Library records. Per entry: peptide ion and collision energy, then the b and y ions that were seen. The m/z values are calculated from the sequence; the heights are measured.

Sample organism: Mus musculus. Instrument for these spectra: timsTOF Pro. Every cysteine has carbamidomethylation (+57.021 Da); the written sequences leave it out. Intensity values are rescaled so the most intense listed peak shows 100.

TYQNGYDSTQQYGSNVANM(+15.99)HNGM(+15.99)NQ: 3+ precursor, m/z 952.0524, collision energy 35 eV
#1 393.177 | 72.22 [b3]
#2 507.220 | 61.13 [b4]
#3 564.241 | 60.01 [b5]
#4 631.256 | 100.00 [y11++]
#5 703.283 | 98.88 [y13++]
#6 727.305 | 51.12 [b6]
#7 784.814 | 55.57 [y14++]
#8 848.844 | 89.99 [y15++]
#9 863.313 | 44.43 [y7]
#10 929.364 | 55.57 [b8]
#11 977.356 | 48.88 [y8]
#12 1006.913 | 53.32 [y18++]
#13 1048.393 | 74.46 [y9]
#14 1064.426 | 11.11 [y19++]

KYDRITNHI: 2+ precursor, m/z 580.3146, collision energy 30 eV
#1 383.204 | 43.19 [y3]
#2 407.193 | 60.21 [b3]
#3 484.251 | 100.00 [y4]
#4 563.294 | 51.12 [b4]
#5 676.378 | 43.19 [b5]
#6 753.437 | 62.50 [y6]
#7 777.425 | 11.36 [b6]
#8 868.464 | 70.46 [y7]
#9 891.468 | 87.50 [b7]
#10 1028.527 | 25.00 [b8]
#11 1031.527 | 52.29 [y8]

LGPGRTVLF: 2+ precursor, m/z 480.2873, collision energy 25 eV
#1 479.286 | 23.24 [y4]
#2 481.288 | 11.84 [b5]
#3 582.336 | 35.52 [b6]
#4 635.388 | 23.24 [y5]
#5 681.404 | 75.00 [b7]
#6 692.409 | 50.00 [y6]
#7 789.462 | 28.08 [y7]
#8 794.488 | 51.32 [b8]
#9 846.483 | 100.00 [y8]

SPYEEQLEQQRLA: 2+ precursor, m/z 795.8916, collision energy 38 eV
#1 359.240 | 93.85 [y3]
#2 477.198 | 100.00 [b4]
#3 487.299 | 75.39 [y4]
#4 606.241 | 52.29 [b5]
#5 615.357 | 76.90 [y5]
#6 734.299 | 58.45 [b6]
#7 744.400 | 67.68 [y6]
#8 847.383 | 84.62 [b7]
#9 857.484 | 67.68 [y7]
#10 976.426 | 32.30 [b8]
#11 985.543 | 39.99 [y8]
#12 1104.484 | 60.01 [b9]

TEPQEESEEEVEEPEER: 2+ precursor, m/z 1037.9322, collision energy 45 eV
#1 433.204 | 17.58 [y3]
#2 456.209 | 38.79 [b4]
#3 530.257 | 100.00 [y4]
#4 585.251 | 43.63 [b5]
#5 659.299 | 13.94 [y5]
#6 714.294 | 35.77 [b6]
#7 788.342 | 42.43 [y6]
#8 801.326 | 11.52 [b7]
#9 887.411 | 41.21 [y7]
#10 930.369 | 29.10 [b8]
#11 1016.453 | 37.57 [y8]
#12 1059.411 | 22.42 [b9]

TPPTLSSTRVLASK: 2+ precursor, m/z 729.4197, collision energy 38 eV
#1 305.182 | 58.45 [y3]
#2 397.208 | 70.75 [b4]
#3 510.292 | 53.86 [b5]
#4 597.324 | 100.00 [b6]
#5 774.483 | 39.99 [y7]
#6 948.547 | 70.75 [y9]
#7 1061.631 | 67.68 [y10]

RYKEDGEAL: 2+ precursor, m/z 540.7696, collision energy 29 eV
#1 320.172 | 14.59 [b2]
#2 332.182 | 4.09 [y3]
#3 389.203 | 10.50 [y4]
#4 448.267 | 33.47 [b3]
#5 504.230 | 7.78 [y5]
#6 577.309 | 37.74 [b4]
#7 633.273 | 9.92 [y6]
#8 692.336 | 67.92 [b5]
#9 749.358 | 43.58 [b6]
#10 761.368 | 1.95 [y7]
#11 878.400 | 100.00 [b7]
#12 924.431 | 7.20 [y8]
#13 949.437 | 41.63 [b8]

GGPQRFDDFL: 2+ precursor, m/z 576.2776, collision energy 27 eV
#1 340.162 | 23.34 [b4]
#2 496.263 | 31.23 [b5]
#3 509.224 | 12.62 [y4]
#4 643.331 | 15.45 [b6]
#5 656.293 | 18.30 [y5]
#6 758.358 | 2.84 [b7]
#7 812.394 | 15.77 [y6]
#8 873.385 | 100.00 [b8]
#9 940.452 | 10.10 [y7]
#10 1020.453 | 25.24 [b9]
#11 1037.505 | 26.49 [y8]

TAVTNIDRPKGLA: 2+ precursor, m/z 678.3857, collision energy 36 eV
#1 373.208 | 66.65 [b4]
#2 485.308 | 63.09 [y5]
#3 487.251 | 10.71 [b5]
#4 600.335 | 73.83 [b6]
#5 641.409 | 47.61 [y6]
#6 715.362 | 54.79 [b7]
#7 756.436 | 75.00 [y7]
#8 869.520 | 54.79 [y8]
#9 871.463 | 59.52 [b8]
#10 983.563 | 100.00 [y9]
#11 1084.611 | 47.61 [y10]
#12 1096.611 | 29.76 [b10]